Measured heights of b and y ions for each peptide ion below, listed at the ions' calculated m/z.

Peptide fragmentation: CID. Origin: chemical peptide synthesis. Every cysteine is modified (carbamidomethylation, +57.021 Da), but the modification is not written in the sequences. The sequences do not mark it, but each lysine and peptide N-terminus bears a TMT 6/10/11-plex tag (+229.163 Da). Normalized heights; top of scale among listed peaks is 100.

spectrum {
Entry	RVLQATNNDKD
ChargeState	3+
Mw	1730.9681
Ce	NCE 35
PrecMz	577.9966
|| m/e || Int. || ion ||
|| 193.639 || 1 || b1 2+ ||
|| 243.174 || 2 || b2 2+ ||
|| 299.716 || 6 || b3 2+ ||
|| 363.745 || 8 || b4 2+ ||
|| 386.271 || 5 || b1 ||
|| 399.263 || 12 || b5 2+ ||
|| 449.787 || 11 || b6 2+ ||
|| 468.235 || 10 || y6 2+ ||
|| 485.340 || 6 || b2 ||
|| 491.303 || 53 || y2 ||
|| 503.754 || 15 || y7 2+ ||
|| 506.809 || 29 || b7 2+ ||
|| 563.830 || 36 || b8 2+ ||
|| 598.424 || 6 || b3 ||
|| 606.330 || 13 || y3 ||
|| 621.344 || 100 || b9 2+ ||
|| 673.859 || 2 || y10 2+ ||
|| 720.373 || 22 || y4 ||
|| 726.482 || 9 || b4 ||
|| 797.519 || 7 || b5 ||
|| 799.973 || 3 || b10 2+ ||
|| 834.415 || 11 || y5 ||
|| 898.567 || 4 || b6 ||
|| 935.463 || 4 || y6 ||
|| 1006.500 || 3 || y7 ||
|| 1012.610 || 3 || b7 ||
|| 1134.559 || 2 || y8 ||
|| 1241.680 || 2 || b9 ||
}

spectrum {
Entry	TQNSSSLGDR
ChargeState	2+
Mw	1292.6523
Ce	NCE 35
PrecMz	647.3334
|| m/e || Int. || ion ||
|| 290.146 || 1 || y2 ||
|| 331.218 || 14 || b1 ||
|| 347.167 || 5 || y3 ||
|| 418.199 || 1 || y8 2+ ||
|| 459.276 || 15 || b2 ||
|| 460.251 || 7 || y4 ||
|| 547.283 || 22 || y5 ||
|| 573.319 || 22 || b3 ||
|| 634.315 || 10 || y6 ||
|| 660.351 || 10 || b4 ||
|| 721.348 || 22 || y7 ||
|| 747.383 || 15 || b5 ||
|| 834.415 || 26 || b6 ||
|| 835.390 || 26 || y8 ||
|| 947.500 || 35 || b7 ||
|| 963.449 || 17 || y9 ||
|| 1004.521 || 14 || b8 ||
|| 1119.548 || 100 || b9 ||
}

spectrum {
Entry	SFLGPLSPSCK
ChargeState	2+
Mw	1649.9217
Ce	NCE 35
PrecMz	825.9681
|| m/e || Int. || ion ||
|| 317.202 || 16 || b1 ||
|| 376.276 || 28 || y1 ||
|| 460.757 || 5 || y6 2+ ||
|| 464.271 || 48 || b2 ||
|| 509.284 || 2 || y7 2+ ||
|| 536.306 || 8 || y2 ||
|| 537.794 || 4 || y8 2+ ||
|| 577.355 || 73 || b3 ||
|| 594.336 || 1 || y9 2+ ||
|| 623.338 || 4 || y3 ||
|| 634.376 || 60 || b4 ||
|| 667.871 || 2 || y10 2+ ||
|| 720.391 || 100 || y4 ||
|| 731.429 || 5 || b5 ||
|| 807.423 || 48 || y5 ||
|| 844.513 || 28 || b6 ||
|| 920.507 || 5 || y6 ||
|| 931.545 || 57 || b7 ||
|| 1017.560 || 65 || y7 ||
|| 1028.598 || 1 || b8 ||
|| 1074.582 || 99 || y8 ||
|| 1115.630 || 5 || b9 ||
|| 1187.666 || 28 || y9 ||
|| 1275.661 || 16 || b10 ||
|| 1334.734 || 12 || y10 ||
}

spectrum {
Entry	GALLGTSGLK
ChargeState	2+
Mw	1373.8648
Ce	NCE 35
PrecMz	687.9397
|| m/e || Int. || ion ||
|| 287.192 || 11 || b1 ||
|| 358.229 || 36 || b2 ||
|| 376.276 || 32 || y1 ||
|| 471.313 || 64 || b3 ||
|| 489.360 || 8 || y2 ||
|| 546.381 || 22 || y3 ||
|| 584.397 || 61 || b4 ||
|| 633.413 || 30 || y4 ||
|| 641.418 || 20 || b5 ||
|| 734.461 || 20 || y5 ||
|| 742.466 || 17 || b6 ||
|| 791.482 || 100 || y6 ||
|| 829.498 || 12 || b7 ||
|| 886.520 || 17 || b8 ||
|| 904.567 || 55 || y7 ||
|| 999.604 || 22 || b9 ||
|| 1017.651 || 30 || y8 ||
|| 1088.688 || 8 || y9 ||
}

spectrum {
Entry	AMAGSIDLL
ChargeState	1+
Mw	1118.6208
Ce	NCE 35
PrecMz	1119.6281
|| m/e || Int. || ion ||
|| 432.248 || 7 || b2 ||
|| 503.285 || 8 || b3 ||
|| 560.329 || 6 || y5 ||
|| 647.338 || 18 || b5 ||
|| 760.422 || 15 || b6 ||
|| 819.428 || 1 || y8 ||
|| 875.449 || 100 || b7 ||
|| 988.534 || 51 || b8 ||
}

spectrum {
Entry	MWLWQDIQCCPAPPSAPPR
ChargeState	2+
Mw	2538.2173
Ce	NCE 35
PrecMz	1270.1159
|| m/e || Int. || ion ||
|| 361.211 || 6 || b1 ||
|| 369.224 || 10 || y3 ||
|| 440.262 || 5 || y4 ||
|| 445.248 || 2 || y9 2+ ||
|| 527.294 || 3 || y5 ||
|| 547.290 || 39 || b2 ||
|| 624.346 || 9 || y6 ||
|| 660.374 || 46 || b3 ||
|| 721.399 || 100 || y7 ||
|| 725.850 || 1 || y13 2+ ||
|| 783.364 || 2 || y14 2+ ||
|| 792.436 || 7 || y8 ||
|| 846.453 || 32 || b4 ||
|| 847.393 || 14 || y15 2+ ||
|| 889.489 || 60 || y9 ||
|| 940.433 || 5 || y16 2+ ||
|| 974.512 || 36 || b5 ||
|| 996.975 || 2 || y17 2+ ||
|| 1049.520 || 36 || y10 ||
|| 1089.539 || 100 || b6 ||
|| 1202.623 || 41 || b7 ||
|| 1209.550 || 32 || y11 ||
|| 1330.682 || 27 || b8 ||
|| 1337.609 || 35 || y12 ||
|| 1450.693 || 60 || y13 ||
|| 1490.712 || 12 || b9 ||
|| 1565.720 || 30 || y14 ||
|| 1650.743 || 15 || b10 ||
|| 1693.778 || 23 || y15 ||
|| 1818.833 || 38 || b12 ||
|| 1879.858 || 21 || y16 ||
|| 1915.885 || 2 || b13 ||
|| 1992.942 || 7 || y17 ||
}